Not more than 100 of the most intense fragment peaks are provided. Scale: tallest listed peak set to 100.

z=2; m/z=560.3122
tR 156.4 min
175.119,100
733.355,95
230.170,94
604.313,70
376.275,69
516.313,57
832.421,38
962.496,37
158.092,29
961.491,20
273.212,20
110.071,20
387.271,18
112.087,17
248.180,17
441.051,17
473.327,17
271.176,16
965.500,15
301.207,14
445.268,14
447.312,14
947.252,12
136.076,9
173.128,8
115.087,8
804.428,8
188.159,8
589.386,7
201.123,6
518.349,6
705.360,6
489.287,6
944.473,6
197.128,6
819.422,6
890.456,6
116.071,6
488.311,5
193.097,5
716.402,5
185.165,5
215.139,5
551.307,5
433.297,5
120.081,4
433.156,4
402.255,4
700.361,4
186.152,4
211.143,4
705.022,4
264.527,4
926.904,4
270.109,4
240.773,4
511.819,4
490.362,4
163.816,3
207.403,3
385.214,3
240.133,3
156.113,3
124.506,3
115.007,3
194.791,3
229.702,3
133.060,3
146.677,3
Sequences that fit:
- [+229.1629]-ATSDEVLR (99%)
Calculated monoisotopic mass: 1118.6134 Da
Cleavages seen: 7 of 7
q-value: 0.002
Residues whose order the peaks leave open: none
Fragment ions: {"175.119": "y1", "387.271": "y3", "516.313": "y4", "819.422": "y7", "301.207": "b1", "402.255": "b2", "489.287": "b3", "604.313": "b4", "733.355": "b5", "832.421": "b6", "158.092": "y1-NH3", "271.176": "y2-NH3", "700.361": "y6-H2O", "273.212": "a1", "705.360": "a5", "804.428": "a6", "551.307": "parent-H2O²⁺", "433.156": "TSDE internal", "112.087": "R-NH3 immonium", "230.170": "intact tag"}

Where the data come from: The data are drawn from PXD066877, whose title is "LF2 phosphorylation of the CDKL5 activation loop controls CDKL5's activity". Sample: Chlamydomonas reinhardtii. Conditions of this sample: method: TMT 6-plex, Q Exactive Plus. The digestion used trypsin. Fragmented using HCD.